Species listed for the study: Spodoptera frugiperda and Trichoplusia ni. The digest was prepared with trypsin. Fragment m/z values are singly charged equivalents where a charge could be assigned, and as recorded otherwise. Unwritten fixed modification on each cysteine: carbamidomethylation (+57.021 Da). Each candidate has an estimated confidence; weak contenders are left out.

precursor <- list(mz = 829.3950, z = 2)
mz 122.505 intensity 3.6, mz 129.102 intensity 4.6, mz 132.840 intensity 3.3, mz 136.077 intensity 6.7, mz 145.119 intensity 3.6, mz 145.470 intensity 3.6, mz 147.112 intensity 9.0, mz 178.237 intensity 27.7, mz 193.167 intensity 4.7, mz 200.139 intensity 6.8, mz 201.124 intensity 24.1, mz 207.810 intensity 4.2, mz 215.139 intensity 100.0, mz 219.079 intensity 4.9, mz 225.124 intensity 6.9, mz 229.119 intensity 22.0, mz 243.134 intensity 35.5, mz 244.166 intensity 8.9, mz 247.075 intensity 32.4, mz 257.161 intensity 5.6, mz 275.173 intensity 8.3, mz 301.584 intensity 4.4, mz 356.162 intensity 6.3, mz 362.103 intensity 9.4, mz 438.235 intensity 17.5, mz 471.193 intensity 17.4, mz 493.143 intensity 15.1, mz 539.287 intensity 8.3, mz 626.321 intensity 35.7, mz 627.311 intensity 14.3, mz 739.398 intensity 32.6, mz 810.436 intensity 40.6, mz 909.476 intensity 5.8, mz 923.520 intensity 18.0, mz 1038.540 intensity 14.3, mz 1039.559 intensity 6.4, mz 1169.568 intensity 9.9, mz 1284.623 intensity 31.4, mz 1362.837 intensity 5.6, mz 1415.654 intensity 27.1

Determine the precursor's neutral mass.
1656.775 Da = 2 × (m/z − 1.00728).

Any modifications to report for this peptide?
Modifications to report: none.

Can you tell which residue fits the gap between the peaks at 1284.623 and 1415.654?
Peak-to-peak difference 131.031; matches methionine (M), residue mass 131.040.

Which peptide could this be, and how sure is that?
EIMDMDLALSTYQK
Conf.: confident

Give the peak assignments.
{"215.139": "a2", "810.436": "y7", "626.321": "y5", "243.134": "b2", "739.398": "y6", "247.075": "internal MD", "1284.623": "y11", "1415.654": "y12", "201.124": "internal LS", "229.119": "internal DL", "923.520": "y8", "438.235": "y3", "471.193": "b4-H2O", "493.143": "internal MDMD", "1038.540": "y9", "362.103": "internal DMD", "147.112": "y1", "275.173": "y2", "539.287": "y4", "225.124": "b2-H2O", "136.077": "imm(Y)", "356.162": "b3-H2O", "257.161": "y2-H2O", "219.079": "internal MD-CO", "129.102": "y1-H2O"}

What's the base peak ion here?
m/z 215.139, ion a2, the first 2 residues (EI), charge 1+, minus CO.

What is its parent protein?
Uncharacterized protein LOC113506337 isoform X1 (LOC113506337, A0A7E5WXF5, Trichoplusia ni), residues 894 to 907; number of other genes with the same peptide: 1.

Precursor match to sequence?
theoretical_mz=829.3942; error=+0.9 ppm.